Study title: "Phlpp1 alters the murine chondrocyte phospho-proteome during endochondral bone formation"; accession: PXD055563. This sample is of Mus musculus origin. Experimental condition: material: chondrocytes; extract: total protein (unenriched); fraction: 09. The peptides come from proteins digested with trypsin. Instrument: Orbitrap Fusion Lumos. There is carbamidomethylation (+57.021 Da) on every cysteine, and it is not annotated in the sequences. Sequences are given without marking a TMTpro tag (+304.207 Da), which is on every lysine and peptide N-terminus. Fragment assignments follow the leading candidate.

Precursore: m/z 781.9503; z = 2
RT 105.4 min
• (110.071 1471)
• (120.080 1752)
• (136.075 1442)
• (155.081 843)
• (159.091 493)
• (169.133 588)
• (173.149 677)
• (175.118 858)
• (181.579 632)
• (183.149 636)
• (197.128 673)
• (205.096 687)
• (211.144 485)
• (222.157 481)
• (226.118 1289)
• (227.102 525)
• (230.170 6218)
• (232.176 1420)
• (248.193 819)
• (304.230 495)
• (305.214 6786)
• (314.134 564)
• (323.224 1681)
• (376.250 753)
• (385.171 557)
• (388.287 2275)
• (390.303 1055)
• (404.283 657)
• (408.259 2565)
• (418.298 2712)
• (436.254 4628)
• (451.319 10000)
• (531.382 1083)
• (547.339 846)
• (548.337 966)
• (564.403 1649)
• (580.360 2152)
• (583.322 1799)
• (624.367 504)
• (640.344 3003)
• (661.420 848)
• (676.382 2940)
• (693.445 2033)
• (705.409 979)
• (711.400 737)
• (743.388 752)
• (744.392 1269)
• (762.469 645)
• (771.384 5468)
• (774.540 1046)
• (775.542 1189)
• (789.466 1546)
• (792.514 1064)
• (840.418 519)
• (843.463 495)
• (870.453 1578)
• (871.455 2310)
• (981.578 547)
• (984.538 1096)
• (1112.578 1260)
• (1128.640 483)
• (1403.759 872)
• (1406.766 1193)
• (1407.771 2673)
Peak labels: 451.319 -> y1 +K; 580.360 -> y2 +E; 693.445 -> y3 +L; 792.514 -> y4 +V; 436.254 -> b1 +M; 583.322 -> b2 +F; 640.344 -> b3 +G; 771.384 -> b4 +M; 870.453 -> b5 +V; 1112.578 -> b7 +LE; 408.259 -> a1; 743.388 -> a4; 120.080 -> F immonium; 305.214 -> whole tag
Assignment: MFGMVLEK - 99%
Modified residues: only the fixed ones | Calculated mass: 1561.8857 Da | Bonds covered: 7 of 7 | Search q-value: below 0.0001 | Organism: Mus musculus